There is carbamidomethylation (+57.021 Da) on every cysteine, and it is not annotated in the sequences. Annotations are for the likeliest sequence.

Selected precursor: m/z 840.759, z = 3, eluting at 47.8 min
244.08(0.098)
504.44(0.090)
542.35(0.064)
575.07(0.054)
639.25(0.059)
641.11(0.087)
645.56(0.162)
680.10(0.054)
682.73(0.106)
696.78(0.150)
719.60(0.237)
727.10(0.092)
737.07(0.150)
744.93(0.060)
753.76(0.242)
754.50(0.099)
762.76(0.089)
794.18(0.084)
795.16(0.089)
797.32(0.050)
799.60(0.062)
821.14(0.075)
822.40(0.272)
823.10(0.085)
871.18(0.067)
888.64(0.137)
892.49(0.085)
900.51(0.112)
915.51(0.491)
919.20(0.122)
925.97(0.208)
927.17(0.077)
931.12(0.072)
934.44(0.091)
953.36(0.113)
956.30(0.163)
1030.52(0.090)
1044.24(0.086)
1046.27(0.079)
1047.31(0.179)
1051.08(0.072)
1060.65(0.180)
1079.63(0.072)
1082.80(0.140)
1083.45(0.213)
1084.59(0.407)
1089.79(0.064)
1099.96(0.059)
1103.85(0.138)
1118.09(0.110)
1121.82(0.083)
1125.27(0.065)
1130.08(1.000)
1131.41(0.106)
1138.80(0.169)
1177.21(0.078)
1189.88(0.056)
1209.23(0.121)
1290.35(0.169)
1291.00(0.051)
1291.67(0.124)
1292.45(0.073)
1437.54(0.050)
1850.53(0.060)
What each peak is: y(2) +PK at 244.08; y(8) at 871.18; y(10) +PD at 1083.45; y(10)++ at 542.35; y(13)++ +ENF at 737.07; y(14)++ +L at 794.18; y(19)++ at 1118.09; b(7) at 821.14; b(8) +L at 934.44; b(9) +L at 1047.31; b(11) +EN at 1290.35; b(11)++ at 645.56; b(12) +F at 1437.54; b(12)++ at 719.60; b(18)++ at 1046.27; b(19)++ +S at 1089.79; b(20)++ +V at 1138.80; b(6)-NH3 at 641.11; b(20)-H2O++ at 1130.08
Top hit: ATIQEDYLLENFPDAEIQSVPK, good, 90%
PTMs: none | Cleavages seen: 10 of 21 | Protein match: Amino acid ABC transporter substrate-binding protein (PAAT family) (C8U37_11459, A0A2T5IHJ0) | Species: Trichococcus patagoniensis

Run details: Taxonomy: Trichococcus patagoniensis. The study examines cold adaptation in the psychrotolerant bacterium Trichococcus patagoniensis, which grows best at 30 °C but can grow below 0 °C and produces exopolysaccharide in the cold. Proteomes of cells grown at 0 °C and 30 °C were compared in quadruplicate cultures. Each sample was split into 4 gel slices, and the exopolysaccharide was characterised. Conditions of this sample: strain: DSM 18806T; material: cells; treatment: growth at 30 °C; extract: French press lysate, in-gel tryptic digest; fraction: gel slice c. The protease used was trypsin. Spectra were recorded on LTQ Orbitrap using CID fragmentation. Low-resolution MS/MS; allow 0.5 m/z on fragment masses.